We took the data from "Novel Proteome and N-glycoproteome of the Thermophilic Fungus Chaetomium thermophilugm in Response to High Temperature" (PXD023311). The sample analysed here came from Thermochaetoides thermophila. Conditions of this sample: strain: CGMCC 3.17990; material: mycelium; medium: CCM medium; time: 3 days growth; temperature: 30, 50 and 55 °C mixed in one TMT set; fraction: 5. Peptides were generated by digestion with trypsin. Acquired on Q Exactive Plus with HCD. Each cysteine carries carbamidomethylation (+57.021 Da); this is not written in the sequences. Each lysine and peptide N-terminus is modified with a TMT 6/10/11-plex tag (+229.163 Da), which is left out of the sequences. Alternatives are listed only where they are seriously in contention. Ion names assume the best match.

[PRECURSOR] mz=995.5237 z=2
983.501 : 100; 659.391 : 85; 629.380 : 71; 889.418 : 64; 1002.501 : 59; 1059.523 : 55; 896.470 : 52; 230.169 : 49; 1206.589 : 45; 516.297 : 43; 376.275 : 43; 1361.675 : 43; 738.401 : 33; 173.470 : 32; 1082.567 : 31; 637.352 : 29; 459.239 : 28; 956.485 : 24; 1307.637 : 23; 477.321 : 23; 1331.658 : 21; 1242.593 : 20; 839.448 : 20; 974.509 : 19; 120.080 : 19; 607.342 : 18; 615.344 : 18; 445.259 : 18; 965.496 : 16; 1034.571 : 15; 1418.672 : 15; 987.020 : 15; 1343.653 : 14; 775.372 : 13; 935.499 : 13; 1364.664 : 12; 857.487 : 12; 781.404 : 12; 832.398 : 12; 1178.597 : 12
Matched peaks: y1 +K (376.275), y4 +PGE (659.391), y6 +FE (935.499), y7 +V (1034.571), y10 +PDD (1361.675), b2 +NT (445.259), b3 +A (516.297), b4 +L (629.380), b7 +PDD (956.485), b10 +VFE (1331.658), y10-H2O (1343.653), precursor-NH3²⁺ (987.020), imm(F) (120.080), cleaved tag (230.169)
Top candidate: NTALPDDVFEPGEK - very high, 99%
Modified residues: only the fixed ones
Monoisotopic mass: 1989.0461 Da
Mass error: -6.6 ppm
Explained intensity: 38%
Bonds covered: 7 of 13
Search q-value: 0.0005
Protein: Poly(A) polymerase (CTHT_0027160, G0S6X0)